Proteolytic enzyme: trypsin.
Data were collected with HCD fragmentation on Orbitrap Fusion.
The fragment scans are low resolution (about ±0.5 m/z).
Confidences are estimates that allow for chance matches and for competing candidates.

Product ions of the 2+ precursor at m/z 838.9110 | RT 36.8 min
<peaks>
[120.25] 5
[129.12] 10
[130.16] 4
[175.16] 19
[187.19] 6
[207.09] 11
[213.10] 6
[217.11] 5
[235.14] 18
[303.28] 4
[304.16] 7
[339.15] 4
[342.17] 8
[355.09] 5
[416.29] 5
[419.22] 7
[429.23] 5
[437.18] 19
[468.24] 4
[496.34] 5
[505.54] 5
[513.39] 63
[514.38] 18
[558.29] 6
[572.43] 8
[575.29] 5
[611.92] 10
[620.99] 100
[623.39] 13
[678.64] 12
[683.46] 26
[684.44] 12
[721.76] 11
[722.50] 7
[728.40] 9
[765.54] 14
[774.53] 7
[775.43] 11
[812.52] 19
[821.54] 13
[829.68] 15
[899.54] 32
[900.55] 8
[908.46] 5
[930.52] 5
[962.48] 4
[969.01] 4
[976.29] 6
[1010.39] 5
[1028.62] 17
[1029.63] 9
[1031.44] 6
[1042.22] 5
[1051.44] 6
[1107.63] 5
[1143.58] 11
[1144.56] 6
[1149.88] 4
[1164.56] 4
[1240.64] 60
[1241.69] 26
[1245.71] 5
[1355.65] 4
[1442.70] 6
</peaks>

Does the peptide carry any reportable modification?
The answer is no.

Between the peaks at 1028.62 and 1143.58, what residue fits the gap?
A difference of 114.96 is observed; it matches aspartate (D), residue mass 115.03.

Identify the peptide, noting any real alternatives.
* FSSDPDESEGIPLKR (prob. 99%)

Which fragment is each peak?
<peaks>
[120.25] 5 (unassigned)
[129.12] 10 (unassigned)
[130.16] 4 (unassigned)
[175.16] 19 (y1)
[187.19] 6 (unassigned)
[207.09] 11 (a2)
[213.10] 6 (unassigned)
[217.11] 5 (b2-H2O)
[235.14] 18 (b2)
[303.28] 4 (y2)
[304.16] 7 (b3-H2O)
[339.15] 4 (unassigned)
[342.17] 8 (unassigned)
[355.09] 5 (unassigned)
[416.29] 5 (y3)
[419.22] 7 (b4-H2O)
[429.23] 5 (unassigned)
[437.18] 19 (b4)
[468.24] 4 (unassigned)
[496.34] 5 (y4-NH3)
[505.54] 5 (unassigned)
[513.39] 63 (y4)
[514.38] 18 (y4 isotope)
[558.29] 6 (unassigned)
[572.43] 8 (y10^2)
[575.29] 5 (unassigned)
[611.92] 10 (y11-H2O^2)
[620.99] 100 (y11^2)
[623.39] 13 (unassigned)
[678.64] 12 (y12^2)
[683.46] 26 (y6)
[684.44] 12 (y6 isotope)
[721.76] 11 (y13^2)
[722.50] 7 (unassigned)
[728.40] 9 (unassigned)
[765.54] 14 (y14^2)
[774.53] 7 (unassigned)
[775.43] 11 (unassigned)
[812.52] 19 (y7)
[821.54] 13 (unassigned)
[829.68] 15 (precursor-H2O^2)
[899.54] 32 (y8)
[900.55] 8 (y8 isotope)
[908.46] 5 (unassigned)
[930.52] 5 (unassigned)
[962.48] 4 (unassigned)
[969.01] 4 (unassigned)
[976.29] 6 (b9-H2O)
[1010.39] 5 (unassigned)
[1028.62] 17 (y9)
[1029.63] 9 (y9 isotope)
[1031.44] 6 (unassigned)
[1042.22] 5 (unassigned)
[1051.44] 6 (b10)
[1107.63] 5 (unassigned)
[1143.58] 11 (y10)
[1144.56] 6 (y10 isotope)
[1149.88] 4 (unassigned)
[1164.56] 4 (b11)
[1240.64] 60 (y11)
[1241.69] 26 (y11 isotope)
[1245.71] 5 (unassigned)
[1355.65] 4 (y12)
[1442.70] 6 (y13)
</peaks>

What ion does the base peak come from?
m/z 620.99: y11^2, the last 11 residues (PDESEGIPLKR), charge 2+.

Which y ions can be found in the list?
y1, y2, y3, y4, y6, y7, y8, y9, y10, y11, y12, y13 and y14.

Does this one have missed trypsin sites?
1 missed: after K14.

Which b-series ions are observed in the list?
b2, b4, b10 and b11.